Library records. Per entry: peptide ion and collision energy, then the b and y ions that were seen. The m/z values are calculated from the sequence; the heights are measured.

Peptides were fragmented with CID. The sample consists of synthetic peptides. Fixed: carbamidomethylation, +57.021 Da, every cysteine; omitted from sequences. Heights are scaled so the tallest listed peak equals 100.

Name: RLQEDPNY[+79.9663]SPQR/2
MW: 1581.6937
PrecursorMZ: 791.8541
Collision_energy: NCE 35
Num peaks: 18
270.19 2 b2
303.18 1 y2
398.25 2 b3
400.23 4 y3
487.26 5 y4
527.29 7 b4
642.32 95 b5
730.29 3 y5
844.33 1 y6
853.42 2 b7
941.39 100 y7
1056.41 7 y8
1096.45 6 b8
1183.48 4 b9
1185.46 1 y9
1280.53 2 b10
1408.59 2 b11
1426.60 1 y11

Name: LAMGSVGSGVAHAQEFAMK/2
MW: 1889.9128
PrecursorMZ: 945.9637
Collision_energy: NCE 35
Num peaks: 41
278.15 2 y2
349.19 5 y3
460.22 2 b5
496.26 16 y4
559.29 2 b6
594.80 1 y11²⁺
616.31 2 b7
625.30 10 y5
638.31 2 y12²⁺
666.82 11 y13²⁺
698.34 2 b15²⁺
703.34 1 b8
716.36 10 y14²⁺
753.36 14 y6
760.37 10 b9
771.87 4 b16²⁺
788.38 25 y16²⁺
807.39 7 b17²⁺
824.40 36 y7
853.90 56 y17²⁺
859.43 5 b10
872.91 3 b18²⁺
889.42 10 y18²⁺
930.47 4 b11
961.46 42 y8
1032.49 72 y9
1067.53 21 b12
1131.56 15 y10
1138.57 15 b13
1188.58 40 y11
1266.63 14 b14
1275.61 27 y12
1332.64 100 y13
1395.67 24 b15
1431.70 15 y14
1518.74 5 y15
1542.74 15 b16
1575.76 8 y16
1613.77 17 b17
1706.80 2 y17
1744.81 9 b18

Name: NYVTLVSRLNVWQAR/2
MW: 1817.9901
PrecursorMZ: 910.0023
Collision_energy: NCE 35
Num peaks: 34
278.11 13 b2
374.21 17 y3
377.18 37 b3
443.75 13 y7²⁺
478.23 13 b4
521.80 7 y8²⁺
560.29 47 y4
565.31 7 y9²⁺
591.31 10 b5
614.85 7 y10²⁺
630.36 7 b11²⁺
659.36 23 y5
671.39 13 y11²⁺
690.38 10 b6
721.91 7 y12²⁺
723.40 7 b12²⁺
771.45 17 y13²⁺
773.41 57 y6
777.41 7 b7
787.43 7 b13²⁺
822.95 13 b14²⁺
852.98 13 y14²⁺
886.49 100 y7
933.52 37 b8
1042.59 3 y8
1046.60 20 b9
1129.62 13 y9
1160.64 37 b10
1228.69 3 y10
1259.71 77 b11
1341.78 7 y11
1445.79 40 b12
1573.85 20 b13
1644.89 60 b14

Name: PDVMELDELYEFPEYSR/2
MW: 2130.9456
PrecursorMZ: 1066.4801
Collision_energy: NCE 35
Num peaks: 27
312.16 2 b3
425.21 8 y3
443.20 2 b4
554.26 4 y4
572.24 8 b5
651.31 100 y5
685.32 9 b6
780.86 1 y12²⁺
798.38 82 y6
800.35 27 b7
910.91 6 y14²⁺
927.42 49 y7
929.39 17 b8
1042.48 31 b9
1090.48 62 y8
1203.57 20 y9
1205.54 24 b10
1332.61 15 y10
1334.58 40 b11
1447.64 20 y11
1481.65 35 b12
1560.72 10 y12
1578.70 1 b13
1689.76 7 y13
1707.75 2 b14
1820.80 2 y14
1870.81 2 b15

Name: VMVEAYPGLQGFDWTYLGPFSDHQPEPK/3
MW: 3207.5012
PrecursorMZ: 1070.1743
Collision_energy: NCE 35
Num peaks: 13
530.26 2 b5
693.33 7 b6
960.49 2 b9
1060.99 3 y18²⁺
1125.02 5 y19²⁺
1181.56 2 y10
1210.07 4 y21²⁺
1258.60 100 y22²⁺
1340.13 19 y23²⁺
1375.65 10 y24²⁺
1440.17 7 y25²⁺
1483.18 1 b26²⁺
1489.70 2 y26²⁺

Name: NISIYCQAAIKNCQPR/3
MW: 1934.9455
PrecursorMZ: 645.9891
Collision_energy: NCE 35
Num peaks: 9
228.13 5 b2
401.70 1 y6²⁺
593.31 2 y10²⁺
631.83 2 b11²⁺
673.33 3 y11²⁺
674.30 2 y5
754.86 15 y12²⁺
811.40 9 y13²⁺
854.92 100 y14²⁺

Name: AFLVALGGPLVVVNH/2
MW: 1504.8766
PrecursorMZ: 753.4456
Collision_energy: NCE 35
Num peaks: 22
270.12 3 y2
332.20 5 b3
369.19 7 y3
431.27 5 b4
468.26 27 y4
502.30 16 b5
567.32 4 y5
587.85 12 y12²⁺
615.39 45 b6
644.39 10 y13²⁺
672.41 33 b7
729.43 16 b8
777.46 28 y7
834.48 64 y8
891.50 100 y9
939.57 3 b10
1004.59 24 y10
1038.63 25 b11
1075.63 21 y11
1137.70 10 b12
1174.69 3 y12
1236.77 3 b13

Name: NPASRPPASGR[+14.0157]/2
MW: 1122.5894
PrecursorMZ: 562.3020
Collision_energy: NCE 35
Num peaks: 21
189.13 6 y1
212.10 9 b2
283.14 4 b3
299.67 5 y6²⁺
333.19 1 y3
370.17 6 b4
377.72 2 y7²⁺
396.21 2 b8²⁺
404.23 2 y4
421.24 8 y8²⁺
439.73 5 b9²⁺
456.75 17 y9²⁺
468.24 9 b10²⁺
501.28 4 y5
505.28 16 y10²⁺
526.27 51 b5
598.33 100 y6
791.42 2 b8
841.46 4 y8
878.45 3 b9
935.47 16 b10

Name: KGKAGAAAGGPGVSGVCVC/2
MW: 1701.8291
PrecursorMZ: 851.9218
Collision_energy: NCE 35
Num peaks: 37
278.12 2 y2
314.22 2 b3
385.26 3 b4
438.15 10 y3
442.28 1 b5
511.79 1 b13²⁺
513.31 5 b6
537.22 2 y4
584.35 11 b7
594.24 2 y5
633.35 7 b16²⁺
655.39 15 b8
681.27 12 y6
712.41 8 b9
713.37 18 b17²⁺
759.36 2 y17²⁺
762.90 100 b18²⁺
769.43 13 b10
780.34 2 y7
787.87 15 y18²⁺
837.36 1 y8
866.48 1 b11
923.51 5 b12
934.41 15 y9
991.43 8 y10
1022.57 37 b13
1048.46 12 y11
1109.61 12 b14
1119.49 6 y12
1166.63 4 b15
1190.53 3 y13
1265.70 32 b16
1318.59 2 y15
1389.62 2 y16
1425.73 2 b17
1524.80 2 b18
1574.74 2 y18

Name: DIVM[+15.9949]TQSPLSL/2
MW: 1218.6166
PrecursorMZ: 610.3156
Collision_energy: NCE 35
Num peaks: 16
219.13 13 y2
229.12 8 b2
328.19 11 b3
429.27 35 y4
475.22 23 b4
516.30 100 y5
576.27 11 b5
644.36 10 y6
704.33 87 b6
745.41 23 y7
791.36 33 b7
892.44 30 y8
991.51 3 y9
1001.50 33 b9
1088.53 9 b10
1104.60 2 y10

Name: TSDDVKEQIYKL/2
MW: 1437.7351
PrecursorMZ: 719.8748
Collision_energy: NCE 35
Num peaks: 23
260.20 4 y2
323.66 80 b6²⁺
397.23 100 y6²⁺
419.14 4 b4
423.26 6 y3
510.81 6 y8²⁺
518.21 6 b5
536.34 4 y4
568.32 18 y9²⁺
590.28 4 b10²⁺
625.83 29 y10²⁺
646.30 6 b6
654.33 16 b11²⁺
664.40 6 y5
669.35 10 y11²⁺
775.35 4 b7
793.45 6 y6
903.41 4 b8
921.54 8 y7
1016.49 16 b9
1020.61 12 y8
1179.55 20 b10
1250.66 4 y10

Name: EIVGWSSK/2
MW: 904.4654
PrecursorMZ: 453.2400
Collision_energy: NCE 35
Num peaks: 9
147.11 2 y1
234.14 8 y2
243.13 9 b2
321.18 60 y3
332.18 60 y6²⁺
342.20 3 b3
507.26 11 y4
564.28 100 y5
663.35 41 y6

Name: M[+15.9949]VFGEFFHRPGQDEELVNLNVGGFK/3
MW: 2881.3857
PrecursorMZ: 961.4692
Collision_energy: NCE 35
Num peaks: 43
408.22 12 y4
507.29 8 y5
580.24 8 b5
584.27 8 b9²⁺
621.34 19 y6
632.80 4 b10²⁺
659.85 4 y12²⁺
717.37 8 y13²⁺
725.34 8 b12²⁺
727.31 4 b6
734.42 12 y7
781.40 12 y14²⁺
782.85 35 b13²⁺
847.38 19 b14²⁺
848.46 54 y8
858.43 50 y16²⁺
874.38 19 b7
911.90 19 b15²⁺
936.48 88 y17²⁺
947.53 42 y9
968.44 8 b16²⁺
1005.01 50 y18²⁺
1011.44 19 b8
1017.97 12 b17²⁺
1060.61 23 y10
1074.99 15 b18²⁺
1078.55 42 y19²⁺
1131.54 12 b19²⁺
1152.08 27 y20²⁺
1167.54 31 b9
1188.56 15 b20²⁺
1189.66 27 y11
1216.60 15 y21²⁺
1238.09 15 b21²⁺
1245.11 73 y22²⁺
1264.59 27 b10
1266.60 12 b22²⁺
1295.11 15 b23²⁺
1318.70 100 y12
1321.61 15 b11
1368.18 8 y24²⁺
1368.65 19 b24²⁺
1715.86 8 y16

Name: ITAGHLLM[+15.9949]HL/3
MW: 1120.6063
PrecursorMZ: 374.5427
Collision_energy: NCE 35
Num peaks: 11
132.10 1 y1
215.14 11 b2
297.17 4 b6²⁺
321.69 1 y5²⁺
353.72 6 b7²⁺
390.22 2 y6²⁺
418.73 3 y7²⁺
454.24 100 y8²⁺
480.26 1 b5
495.76 7 b9²⁺
504.77 52 y9²⁺